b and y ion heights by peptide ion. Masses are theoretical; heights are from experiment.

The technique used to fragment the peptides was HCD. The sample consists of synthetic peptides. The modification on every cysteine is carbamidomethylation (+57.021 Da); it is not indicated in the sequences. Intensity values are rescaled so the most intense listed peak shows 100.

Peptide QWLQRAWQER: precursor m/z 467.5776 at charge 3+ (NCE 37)
175.119 41 y1
304.162 8 y2
309.653 1 y4²⁺
315.145 3 b2
423.222 23 y6²⁺
428.229 1 b3
432.220 22 y3
485.256 1 b7²⁺
487.252 59 y7²⁺
543.794 100 y8²⁺
549.286 2 b8²⁺
613.807 3 b9²⁺
618.299 21 y4
636.833 15 y9²⁺
689.337 27 y5
783.426 4 b6

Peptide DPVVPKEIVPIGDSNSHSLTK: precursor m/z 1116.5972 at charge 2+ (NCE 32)
213.087 13 b2
312.155 83 b3
411.224 13 b4
448.277 7 y4
672.367 6 y6
765.414 6 b7
873.442 16 y8
878.498 5 b8
911.489 23 y17²⁺
977.567 7 b9
1045.491 15 y10
1059.084 13 y20²⁺
1255.628 100 y12
1354.696 21 y13
1467.780 8 y14
1596.823 9 y15
1821.970 30 y17

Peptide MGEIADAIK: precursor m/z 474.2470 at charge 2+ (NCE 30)
147.113 11 y1
189.069 27 b2
259.153 1 y5²⁺
260.197 7 y2
315.695 1 y6²⁺
318.112 24 b3
331.234 12 y3
431.196 1 b4
446.261 9 y4
502.233 1 b5
517.298 33 y5
617.260 1 b6
630.382 29 y6
688.297 1 b7
759.425 22 y7
816.446 100 y8